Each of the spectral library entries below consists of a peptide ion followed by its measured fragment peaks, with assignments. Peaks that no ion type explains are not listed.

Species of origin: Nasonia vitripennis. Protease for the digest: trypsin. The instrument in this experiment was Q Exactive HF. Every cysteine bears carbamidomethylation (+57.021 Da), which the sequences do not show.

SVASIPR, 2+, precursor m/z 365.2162
60.045 2 a1
70.066 24 imm(P)
72.081 18 imm(V)
86.097 91 imm(L/I)
129.113 1 imm(R)
159.113 100 a2
169.097 4 b2-H2O
173.128 7 SI-CO internal
175.119 15 y1
187.108 68 b2
201.123 4 SI internal
255.145 12 y2-NH3
272.171 8 y2
327.164 1 b4-H2O
385.253 2 y3
440.253 3 b5-H2O
472.287 12 y4
525.312 3 y5-H2O
543.321 62 y5
Confidence: confident

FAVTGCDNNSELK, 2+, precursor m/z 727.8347
102.055 11 imm(E)
120.081 46 imm(F)
129.102 100 y1-H2O
130.086 18 y1-NH3
133.043 4 imm(C(cam))
147.112 43 y1
191.118 36 a2
219.112 94 b2
240.135 19 VTG-H2O internal
258.144 11 VTG internal
260.196 12 y2
318.181 10 b3
401.219 4 b4-H2O
419.226 5 b4
704.358 13 y6
819.382 7 y7
979.416 13 y8
1036.435 52 y9
1120.465 4 y10-NH3
1137.480 66 y10
1236.549 16 y11
Confidence: confident

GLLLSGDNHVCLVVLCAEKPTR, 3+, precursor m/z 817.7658
171.112 38 b2
175.118 22 y1
185.164 8 LV-CO internal
199.180 13 LL-CO internal
201.122 14 LS internal
213.160 8 LV internal
227.175 10 LL internal
258.144 10 EK internal
284.196 91 b3
371.229 8 LLSG internal
373.220 20 y3
397.278 12 b4
431.213 9 y7^2+
487.756 10 y8^2+
501.312 22 y4
537.292 7 y9^2+
630.360 14 y5
701.394 21 y6
723.369 29 y19^3+
761.061 14 y20^3+
772.918 7 y13^2+
841.441 10 y14^2+
861.423 60 y7
898.464 19 y15^2+
956.487 11 y8-H2O
974.507 53 y8
984.492 34 y17^2+
1028.006 100 y18^2+
1073.576 45 y9
1076.041 10 y19-NH3^2+
1084.546 64 y19^2+
1141.095 14 y20^2+
1166.557 9 b11
1172.638 21 y10
1279.645 13 b12
1285.710 8 y11
1378.701 10 b13
1445.757 35 y12
1544.833 10 y13
Confidence: confident

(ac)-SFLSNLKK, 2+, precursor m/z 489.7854
84.081 29 imm(K-NH3)
86.097 100 imm(L/I)
87.056 3 imm(N)
102.055 12 a1
120.081 65 imm(F)
129.102 50 y1-H2O
130.050 2 b1
130.086 17 y1-NH3
147.113 24 y1
259.108 13 b2-H2O
275.206 5 y2
277.118 4 b2
315.166 3 LSN internal
390.202 1 b3
425.264 5 y7^2+
477.237 1 b4
502.333 3 y4
589.366 18 y5
702.448 10 y6
Confidence: confident